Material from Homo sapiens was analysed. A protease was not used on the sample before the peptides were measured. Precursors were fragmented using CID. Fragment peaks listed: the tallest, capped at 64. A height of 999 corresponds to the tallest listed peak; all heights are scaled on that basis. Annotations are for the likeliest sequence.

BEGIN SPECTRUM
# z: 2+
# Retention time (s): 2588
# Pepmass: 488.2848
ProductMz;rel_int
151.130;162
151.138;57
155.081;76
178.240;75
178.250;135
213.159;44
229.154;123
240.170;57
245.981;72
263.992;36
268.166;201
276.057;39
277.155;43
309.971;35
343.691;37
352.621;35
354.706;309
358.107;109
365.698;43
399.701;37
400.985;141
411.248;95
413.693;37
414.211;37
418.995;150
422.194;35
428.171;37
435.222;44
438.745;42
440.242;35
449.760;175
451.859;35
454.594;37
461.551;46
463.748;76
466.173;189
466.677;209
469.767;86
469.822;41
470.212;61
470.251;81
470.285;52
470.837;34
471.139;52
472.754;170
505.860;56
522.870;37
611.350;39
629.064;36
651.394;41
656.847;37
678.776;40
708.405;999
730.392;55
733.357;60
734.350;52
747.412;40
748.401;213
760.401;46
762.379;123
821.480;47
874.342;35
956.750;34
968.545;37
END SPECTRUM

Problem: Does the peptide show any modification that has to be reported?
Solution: Nope.

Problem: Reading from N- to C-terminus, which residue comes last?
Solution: Leucine or isoleucine (L/I).

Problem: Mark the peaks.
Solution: 229.154 [y2] | 611.350 [y5] | 708.405 [y6] | 354.706 [y6^2] | 821.480 [y7] | 411.248 [y7^2] | 155.081 [b2] | 268.166 [b3] | 747.412 [b7] | 730.392 [b7-NH3] | 365.698 [b7-NH3^2] | 240.170 [a3]

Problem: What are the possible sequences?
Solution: GPLPEPRPL
Estimated confidence: high, 95%

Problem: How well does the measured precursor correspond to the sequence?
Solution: +0.1 ppm, based on a calculated m/z of 488.2847.